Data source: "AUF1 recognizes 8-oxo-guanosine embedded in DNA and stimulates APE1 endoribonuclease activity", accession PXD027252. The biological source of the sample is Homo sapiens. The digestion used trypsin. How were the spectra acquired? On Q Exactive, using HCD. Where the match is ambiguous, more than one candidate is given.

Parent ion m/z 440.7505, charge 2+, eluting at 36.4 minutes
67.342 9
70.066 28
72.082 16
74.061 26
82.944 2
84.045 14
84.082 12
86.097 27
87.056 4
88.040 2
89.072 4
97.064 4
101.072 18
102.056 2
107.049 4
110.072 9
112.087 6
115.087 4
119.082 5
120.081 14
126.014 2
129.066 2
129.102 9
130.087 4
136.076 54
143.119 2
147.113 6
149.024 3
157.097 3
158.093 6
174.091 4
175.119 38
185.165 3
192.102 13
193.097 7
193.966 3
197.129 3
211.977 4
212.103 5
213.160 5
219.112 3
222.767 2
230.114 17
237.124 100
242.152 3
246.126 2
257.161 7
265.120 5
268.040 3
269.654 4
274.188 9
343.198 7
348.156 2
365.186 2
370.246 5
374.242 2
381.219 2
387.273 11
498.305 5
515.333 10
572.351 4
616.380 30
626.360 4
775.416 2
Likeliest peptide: TYTQLVR
Probability correct: 99%
Alternative assignments: n/a
Elemental formula: C39H65N11O12; Monoisotopic mass: 879.4814 Da; Backbone bonds with an ion: 5 of 6; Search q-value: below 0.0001; Protein: U5 small nuclear ribonucleoprotein 200 kDa helicase (SNRNP200, O75643)
Peak labels:
175.119: y1
274.188: y2
387.273: y3
515.333: y4
616.380: y5
265.120: b2
158.093: y1-NH3
257.161: y2-NH3
370.246: y3-NH3
498.305: y4-NH3
381.219: y6-H2O 2+
348.156: b3-H2O
74.061: a1
237.124: a2
185.165: int(LV-CO)
212.103: int(TQ-H2O)
213.160: int(LV)
230.114: int(TQ)
242.152: int(QL)
343.198: int(TQL)
72.082: imm. V
84.045: imm. Q-NH3
86.097: imm. L/I
101.072: imm. Q
112.087: imm. R-NH3
136.076: imm. Y